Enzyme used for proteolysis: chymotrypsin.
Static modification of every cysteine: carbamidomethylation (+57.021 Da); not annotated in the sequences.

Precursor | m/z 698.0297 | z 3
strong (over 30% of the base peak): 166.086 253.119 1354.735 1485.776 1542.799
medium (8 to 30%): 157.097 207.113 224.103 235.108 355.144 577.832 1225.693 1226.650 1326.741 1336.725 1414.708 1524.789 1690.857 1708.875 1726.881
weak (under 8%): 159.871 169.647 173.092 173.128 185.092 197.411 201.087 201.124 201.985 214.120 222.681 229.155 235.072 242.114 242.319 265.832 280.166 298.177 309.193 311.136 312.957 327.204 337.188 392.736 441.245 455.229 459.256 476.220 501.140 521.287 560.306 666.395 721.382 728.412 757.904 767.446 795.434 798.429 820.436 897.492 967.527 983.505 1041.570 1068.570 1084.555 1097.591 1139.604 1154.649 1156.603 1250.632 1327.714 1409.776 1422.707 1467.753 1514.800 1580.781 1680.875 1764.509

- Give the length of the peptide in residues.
  20 residues.

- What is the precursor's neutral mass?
  Applying (m/z − 1.00728) × 3 yields 2091.067 Da.

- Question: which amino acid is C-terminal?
  That is phenylalanine (F).

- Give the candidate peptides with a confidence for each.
  - KSATATPRVELAEMGPSISF, 99%

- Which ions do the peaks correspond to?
  internal-PS-28	157.097
y1	166.086
internal-AT	173.092
internal-SI-28	173.128
internal-PS	185.092
internal-AE	201.087
internal-SI	201.124
internal-GPS-18	224.103
y2-18	235.108
internal-GPS	242.114
y2	253.119
internal-PSI-18	280.166
internal-PSI	298.177
b5-18	441.245
b5	459.256
b10^2	521.287
b6	560.306
b11^2	577.832
internal-PRVELA	666.395
b16^2	820.436
b10	1041.570
b11	1154.649
b12	1225.693
a13	1326.741
b13-18	1336.725
b13	1354.735
b14-18	1467.753
b14	1485.776
a15	1514.800
b15-18	1524.789
b15	1542.799
b17-18	1708.875
b17	1726.881

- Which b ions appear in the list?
  b5, b6, b10, b11, b12, b13, b14, b15, b16 and b17.